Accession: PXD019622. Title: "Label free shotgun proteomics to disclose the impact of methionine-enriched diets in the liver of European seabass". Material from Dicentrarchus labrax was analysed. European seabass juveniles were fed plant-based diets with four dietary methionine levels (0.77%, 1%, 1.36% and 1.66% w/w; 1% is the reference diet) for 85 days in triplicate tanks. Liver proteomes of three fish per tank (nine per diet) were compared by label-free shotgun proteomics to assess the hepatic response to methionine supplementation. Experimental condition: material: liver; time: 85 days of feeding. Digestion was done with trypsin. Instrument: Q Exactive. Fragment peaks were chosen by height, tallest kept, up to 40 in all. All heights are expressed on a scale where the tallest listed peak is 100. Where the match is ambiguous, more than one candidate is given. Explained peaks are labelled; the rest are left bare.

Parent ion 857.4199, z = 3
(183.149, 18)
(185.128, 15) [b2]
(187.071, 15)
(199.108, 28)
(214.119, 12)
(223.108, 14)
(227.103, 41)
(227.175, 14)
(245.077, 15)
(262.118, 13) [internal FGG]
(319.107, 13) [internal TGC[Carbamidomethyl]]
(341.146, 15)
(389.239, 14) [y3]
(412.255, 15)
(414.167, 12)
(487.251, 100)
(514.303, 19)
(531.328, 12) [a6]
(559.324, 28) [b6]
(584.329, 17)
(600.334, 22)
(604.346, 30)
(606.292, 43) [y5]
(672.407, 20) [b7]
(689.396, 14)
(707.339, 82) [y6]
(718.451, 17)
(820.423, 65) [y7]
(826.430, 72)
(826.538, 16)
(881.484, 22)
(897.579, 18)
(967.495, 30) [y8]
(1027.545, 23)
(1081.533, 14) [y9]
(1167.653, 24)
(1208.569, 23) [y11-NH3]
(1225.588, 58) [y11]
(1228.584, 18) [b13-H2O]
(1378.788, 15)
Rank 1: LAFGGLLGEGEDSVGSNFLTGC[Carbamidomethyl]LEK [90%]
Modified residues: carbamidomethylation on C22
Chemical formula: C112H176N28O39S
Precursor error: +0.3 ppm
Matched intensity: 42%
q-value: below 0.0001
From protein: Sex hormone-binding globulin (shbg, Q5MNV9)
Location: 344-368
Protein's organism: Dicentrarchus labrax
Order not shown by the fragments: L1-A2, F3-L6, G8-V14, G15-S16, G21-C22, L23-K25